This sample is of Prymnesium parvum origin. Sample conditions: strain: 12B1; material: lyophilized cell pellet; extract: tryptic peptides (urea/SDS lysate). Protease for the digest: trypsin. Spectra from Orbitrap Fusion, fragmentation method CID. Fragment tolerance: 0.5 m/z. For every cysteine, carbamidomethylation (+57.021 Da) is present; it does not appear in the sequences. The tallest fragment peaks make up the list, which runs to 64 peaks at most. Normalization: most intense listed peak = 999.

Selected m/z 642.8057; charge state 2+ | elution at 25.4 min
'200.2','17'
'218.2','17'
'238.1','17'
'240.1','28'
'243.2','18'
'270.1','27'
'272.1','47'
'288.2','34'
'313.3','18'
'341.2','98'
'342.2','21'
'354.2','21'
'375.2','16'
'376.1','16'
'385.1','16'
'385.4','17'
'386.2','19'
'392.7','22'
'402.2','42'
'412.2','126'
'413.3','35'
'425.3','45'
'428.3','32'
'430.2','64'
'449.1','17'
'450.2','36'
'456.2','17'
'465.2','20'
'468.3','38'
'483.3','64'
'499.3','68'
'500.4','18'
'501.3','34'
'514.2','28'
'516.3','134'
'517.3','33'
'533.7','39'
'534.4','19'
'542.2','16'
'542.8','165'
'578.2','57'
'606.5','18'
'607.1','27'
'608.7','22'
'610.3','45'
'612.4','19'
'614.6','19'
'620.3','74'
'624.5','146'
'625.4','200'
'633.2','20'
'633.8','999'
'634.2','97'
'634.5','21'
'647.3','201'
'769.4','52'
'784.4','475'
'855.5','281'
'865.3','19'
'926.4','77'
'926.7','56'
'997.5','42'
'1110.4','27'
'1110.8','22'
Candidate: EASAAAHMNNLR
How sure: very strong, 99%
Other candidates: none found
Modifications: none
Molecular formula: C51H85N19O18S
Calculated mass: 1283.6041 Da
Error: -5.6 ppm
Protein match: Major facilitator superfamily (MFS) profile domain-containing protein (AB1Y20_015882, A0AB34K1R0)
Protein's organism: Prymnesium parvum
Observed mass: 1283.597 Da
Order not shown by the fragments: S3-A5, N9-L11
Fragment ions:
270.1  b3-H2O
341.2  b4-H2O
392.7  y6^2
412.2  b5-H2O
413.3  b5-H2O 13C
428.3  y7^2
430.2  b5
483.3  b6-H2O
501.3  b6
516.3  y4
517.3  y4 13C
542.8  y10^2
578.2  y11^2
610.3  a7
620.3  b7-H2O
633.8  precursor-H2O^2
647.3  y5
769.4  b8
784.4  y6
855.5  y7
1110.4  b11